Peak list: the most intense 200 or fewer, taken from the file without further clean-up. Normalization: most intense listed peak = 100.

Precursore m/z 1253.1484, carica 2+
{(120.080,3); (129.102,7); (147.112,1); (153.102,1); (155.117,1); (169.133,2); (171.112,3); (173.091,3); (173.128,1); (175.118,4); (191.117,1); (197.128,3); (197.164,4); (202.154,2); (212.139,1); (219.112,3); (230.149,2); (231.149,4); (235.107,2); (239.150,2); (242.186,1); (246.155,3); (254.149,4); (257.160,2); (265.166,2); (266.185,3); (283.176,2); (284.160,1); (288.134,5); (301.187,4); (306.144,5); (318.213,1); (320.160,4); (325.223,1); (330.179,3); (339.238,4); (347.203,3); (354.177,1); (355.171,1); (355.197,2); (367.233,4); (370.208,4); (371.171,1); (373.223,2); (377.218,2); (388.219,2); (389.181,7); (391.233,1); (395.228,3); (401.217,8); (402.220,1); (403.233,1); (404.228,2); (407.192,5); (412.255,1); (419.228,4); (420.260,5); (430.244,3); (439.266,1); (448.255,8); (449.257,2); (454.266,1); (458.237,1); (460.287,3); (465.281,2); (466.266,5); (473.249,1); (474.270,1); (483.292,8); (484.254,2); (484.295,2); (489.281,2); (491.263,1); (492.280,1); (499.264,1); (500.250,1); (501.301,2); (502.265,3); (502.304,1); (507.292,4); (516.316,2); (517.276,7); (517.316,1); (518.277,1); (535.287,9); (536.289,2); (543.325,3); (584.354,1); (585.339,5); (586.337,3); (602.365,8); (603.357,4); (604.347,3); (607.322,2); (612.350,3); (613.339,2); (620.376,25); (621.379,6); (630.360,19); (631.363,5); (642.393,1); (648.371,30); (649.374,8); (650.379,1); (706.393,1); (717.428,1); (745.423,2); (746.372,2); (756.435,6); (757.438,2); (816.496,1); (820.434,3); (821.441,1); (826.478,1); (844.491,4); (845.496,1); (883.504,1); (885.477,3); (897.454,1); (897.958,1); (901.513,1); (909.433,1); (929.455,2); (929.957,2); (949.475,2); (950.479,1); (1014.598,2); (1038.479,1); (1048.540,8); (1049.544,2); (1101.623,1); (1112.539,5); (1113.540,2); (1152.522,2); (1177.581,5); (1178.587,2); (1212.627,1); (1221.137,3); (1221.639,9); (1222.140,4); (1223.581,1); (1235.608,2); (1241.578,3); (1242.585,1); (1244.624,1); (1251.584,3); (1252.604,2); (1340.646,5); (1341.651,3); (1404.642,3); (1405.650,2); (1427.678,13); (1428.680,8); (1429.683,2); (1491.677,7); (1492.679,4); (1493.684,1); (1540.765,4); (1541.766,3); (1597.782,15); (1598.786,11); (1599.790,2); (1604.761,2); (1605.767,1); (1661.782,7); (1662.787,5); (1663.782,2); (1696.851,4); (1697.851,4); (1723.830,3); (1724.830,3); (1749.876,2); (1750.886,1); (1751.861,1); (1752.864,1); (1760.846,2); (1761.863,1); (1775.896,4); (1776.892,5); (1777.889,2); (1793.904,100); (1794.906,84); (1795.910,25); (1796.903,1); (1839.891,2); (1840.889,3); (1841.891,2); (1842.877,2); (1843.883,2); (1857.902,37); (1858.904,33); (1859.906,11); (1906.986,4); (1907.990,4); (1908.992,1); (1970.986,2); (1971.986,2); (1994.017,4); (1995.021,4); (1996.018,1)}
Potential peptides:
1. KTAFSIPVGISYEYENVM[Oxidation]LTAR (prob. 0.90)
Mods: oxidation on M18
Calculated mass: 2504.2621 Da
Error: +8.0 ppm
Explained intensity: 78%
Bonds covered: 20 of 21
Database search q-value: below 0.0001
Precursor neutral mass: 2504.282 Da
Marked peaks: 1793.90 y(16)-64, 1794.91 y(16)-64 13C, 1857.90 y(16), 1858.90 y(16) 13C, 648.37 b(6), 1795.91 y(16)-64 13C2, 620.38 a(6), 630.36 b(6)-18, 1597.78 y(14)-64, 1427.68 y(12)-64, 1598.79 y(14)-64 13C, 1859.91 y(16) 13C2, 535.29 b(5), 1221.64 prec-64^2 13C, 1428.68 y(12)-64 13C, 1048.54 y(9)-64, 448.26 b(4), 649.37 b(6) 13C, 1661.78 y(14), 1491.68 y(12), 517.28 b(5)-18, 621.38 a(6) 13C, 756.44 y(7)-64, 1340.65 y(11)-64, 420.26 a(4), 1177.58 y(10)-64, 1662.79 y(14) 13C, 288.13 int. AFS-18, 631.36 b(6)-18 13C, 306.14 int. AFS, 407.19 int. TAFS, 1112.54 y(9), 1492.68 y(12) 13C, 1222.14 prec-64^2 13C2, 1994.02 y(18)-64, 1696.85 y(15)-64, 175.12 y(1), 1906.99 y(17)-64, 1697.85 y(15)-64 13C, 320.16 int. TAF, 1995.02 y(18)-64 13C, 1540.77 y(13)-64, 419.23 int. AFSI, 507.29 a(5), 1907.99 y(17)-64 13C, 367.23 int. IPVG, 844.49 b(8), 301.19 b(3), 254.15 int. PVG, 460.29 y(4), 820.43 y(7), 1404.64 y(11), 1221.14 prec-64^2, 1840.89 y(16)-17, 430.24 b(4)-18, 543.33 y(5)-64, 1341.65 y(11)-64 13C, 330.18 y(3)-17, 1541.77 y(13)-64 13C, 347.20 y(3), 246.16 y(2), 1241.58 y(10), 120.08 Imm-F, 885.48 y(8)-64, 1049.54 y(9)-64 13C, 1429.68 y(12)-64 13C2, 1839.89 y(16)-18, 1760.85 y(15), 1014.60 b(10), 1599.79 y(14)-64 13C2, 230.15 b(2), 1604.76 y(13), 1405.65 y(11) 13C, 1178.59 y(10)-64 13C, 536.29 b(5) 13C, 1113.54 y(9) 13C, 1970.99 y(17), 202.15 a(2), 449.26 b(4) 13C, 283.18 b(3)-18, 757.44 y(7)-64 13C, 949.48 y(8), 607.32 y(5), 929.96 y(16)^2 13C, 1971.99 y(17) 13C, 1663.78 y(14) 13C2, 929.46 y(16)^2, 1841.89 y(16)-17 13C, 745.42 b(7), 1761.86 y(15) 13C, 897.45 y(16)-64^2, 901.51 b(9), 518.28 b(5)-18 13C, 1242.59 y(10) 13C, 642.39 y(6)-64, 826.48 b(8)-18, 1996.02 y(18)-64 13C2, 212.14 b(2)-18, 816.50 a(8), 897.96 y(16)-64^2 13C, 1605.77 y(13) 13C, 1796.90 y(16)-64 13C3, 454.27 int. PVGIS, 1223.58 y(10)-18, 1244.62 prec-17^2, 845.50 b(8) 13C, 284.16 b(3)-17, 1908.99 y(17)-64 13C2, 883.50 b(9)-18, 950.48 y(8) 13C, 1493.68 y(12) 13C2, 821.44 y(7) 13C, 706.39 y(6), 717.43 a(7), 650.38 b(6) 13C2, 1101.62 b(11)

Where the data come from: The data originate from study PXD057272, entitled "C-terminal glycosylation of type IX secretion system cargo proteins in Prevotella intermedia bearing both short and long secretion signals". organism=Prevotella intermedia ATCC 25611 = DSM 20706. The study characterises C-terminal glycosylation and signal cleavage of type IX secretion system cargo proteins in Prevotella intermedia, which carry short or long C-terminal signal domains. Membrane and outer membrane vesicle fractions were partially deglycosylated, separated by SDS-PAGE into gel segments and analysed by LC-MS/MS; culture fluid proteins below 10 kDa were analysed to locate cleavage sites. Experimental condition: strain: ATCC 25611; medium: brain-heart infusion and tryptic soy broth with hemin, vitamin K and cysteine; time: 24 h growth. The proteins were cleaved with trypsin. Note that the instrument was Orbitrap Fusion Lumos.